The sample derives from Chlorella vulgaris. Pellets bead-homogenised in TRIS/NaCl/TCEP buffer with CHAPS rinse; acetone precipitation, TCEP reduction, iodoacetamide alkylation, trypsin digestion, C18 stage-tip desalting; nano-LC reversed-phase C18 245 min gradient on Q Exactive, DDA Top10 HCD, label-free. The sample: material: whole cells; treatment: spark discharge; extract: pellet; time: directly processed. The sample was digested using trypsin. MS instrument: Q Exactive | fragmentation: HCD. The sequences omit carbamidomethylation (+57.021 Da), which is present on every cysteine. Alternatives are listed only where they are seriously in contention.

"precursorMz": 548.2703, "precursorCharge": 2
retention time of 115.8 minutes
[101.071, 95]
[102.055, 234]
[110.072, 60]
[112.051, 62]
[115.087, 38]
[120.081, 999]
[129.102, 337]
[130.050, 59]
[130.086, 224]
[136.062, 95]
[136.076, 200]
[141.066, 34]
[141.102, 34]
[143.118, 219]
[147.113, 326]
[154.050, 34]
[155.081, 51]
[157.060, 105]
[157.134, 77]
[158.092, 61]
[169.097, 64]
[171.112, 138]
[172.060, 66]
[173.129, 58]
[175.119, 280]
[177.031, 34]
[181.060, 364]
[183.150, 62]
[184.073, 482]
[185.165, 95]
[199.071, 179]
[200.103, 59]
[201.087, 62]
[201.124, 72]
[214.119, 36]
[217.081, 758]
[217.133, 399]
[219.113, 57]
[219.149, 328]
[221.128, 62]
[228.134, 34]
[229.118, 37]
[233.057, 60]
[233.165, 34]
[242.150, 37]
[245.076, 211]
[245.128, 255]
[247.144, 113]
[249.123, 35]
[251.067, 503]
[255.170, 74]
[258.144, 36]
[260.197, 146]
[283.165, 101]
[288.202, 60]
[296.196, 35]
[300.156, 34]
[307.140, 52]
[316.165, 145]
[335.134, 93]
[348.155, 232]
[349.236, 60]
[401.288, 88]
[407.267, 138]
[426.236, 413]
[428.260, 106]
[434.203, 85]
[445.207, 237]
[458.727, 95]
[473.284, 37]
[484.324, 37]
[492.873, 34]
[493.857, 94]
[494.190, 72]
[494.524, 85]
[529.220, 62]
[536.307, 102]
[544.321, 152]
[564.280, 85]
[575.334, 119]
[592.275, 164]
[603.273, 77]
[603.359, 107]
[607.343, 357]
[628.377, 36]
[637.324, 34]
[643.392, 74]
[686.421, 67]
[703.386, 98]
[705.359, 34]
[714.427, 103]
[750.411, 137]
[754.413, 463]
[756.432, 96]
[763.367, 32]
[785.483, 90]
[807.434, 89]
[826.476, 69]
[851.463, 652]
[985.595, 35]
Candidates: {"DEPFAEFLK": 0.99}
PTMs: none | Mass error: -2.2 ppm | Share of listed intensity explained: 43% | Backbone bonds with an ion: 7 of 8 | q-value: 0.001 | Protein match: Uncharacterized protein (D9Q98_010375, A0A9D4YYG7) | Measured neutral mass: 1094.526 Da | Residues whose order the peaks leave open: D1-E2
Peak annotations: immonium F (120.081); a2 (217.081); y7 (851.463); y6 (754.413); y7++ (426.236); y5 (607.343); y1-H2O (129.102); y1 (147.113); internal EPFA (445.207); immonium E (102.055); internal FAE (348.155); y1-NH3 (130.086); b2 (245.076); internal PFAEF (592.275); y2 (260.197); internal PFA (316.165); y3 (407.267); y4 (536.307); internal PFAEFL (705.359)